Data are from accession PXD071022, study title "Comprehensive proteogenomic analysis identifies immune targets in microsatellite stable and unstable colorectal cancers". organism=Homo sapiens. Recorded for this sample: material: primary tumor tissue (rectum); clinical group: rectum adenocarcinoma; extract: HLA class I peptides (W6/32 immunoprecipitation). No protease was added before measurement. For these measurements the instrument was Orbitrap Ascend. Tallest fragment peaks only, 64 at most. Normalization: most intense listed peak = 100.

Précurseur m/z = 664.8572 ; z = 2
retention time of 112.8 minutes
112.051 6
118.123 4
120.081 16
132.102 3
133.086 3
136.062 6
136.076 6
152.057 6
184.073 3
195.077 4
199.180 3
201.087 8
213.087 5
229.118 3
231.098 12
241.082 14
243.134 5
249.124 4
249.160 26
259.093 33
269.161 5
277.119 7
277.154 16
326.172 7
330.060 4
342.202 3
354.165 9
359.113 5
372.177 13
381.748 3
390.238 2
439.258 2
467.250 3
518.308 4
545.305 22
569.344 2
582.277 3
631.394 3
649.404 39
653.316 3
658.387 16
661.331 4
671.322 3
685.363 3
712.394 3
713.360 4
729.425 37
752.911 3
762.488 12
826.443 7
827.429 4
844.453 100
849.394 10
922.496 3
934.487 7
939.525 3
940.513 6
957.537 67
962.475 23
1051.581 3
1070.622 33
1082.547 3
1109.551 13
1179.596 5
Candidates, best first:
1) EELIDAIRQEL [possible]
2) EEIIDAIRQEL [possible]
Mass alone cannot separate the I and L versions.
Observed mass: 1327.700 Da
Annotation, taking the likeliest candidate: y(1)+ (132.102); int. ID (229.118); a(2)+ (231.098); b(2)-H2O+ (241.082); y(2)-H2O+ (243.134); b(2)+ (259.093); int. LID (342.202); b(3)-H2O+ (354.165); b(3)+ (372.177); b(4)-H2O+ (467.250); y(4)+ (545.305); b(5)-H2O+ (582.277); b(6)-H2O+ (653.316); y(5)+ (658.387); b(6)+ (671.322); y(6)-NH3+ (712.394); y(6)+ (729.425); y(7)-H2O+ (826.443); y(7)-NH3+ (827.429); y(7)+ (844.453); b(8)-H2O+ (922.496); y(8)-H2O+ (939.525); b(8)+ (940.513); y(8)+ (957.537); y(9)+ (1070.622); b(10)-H2O+ (1179.596)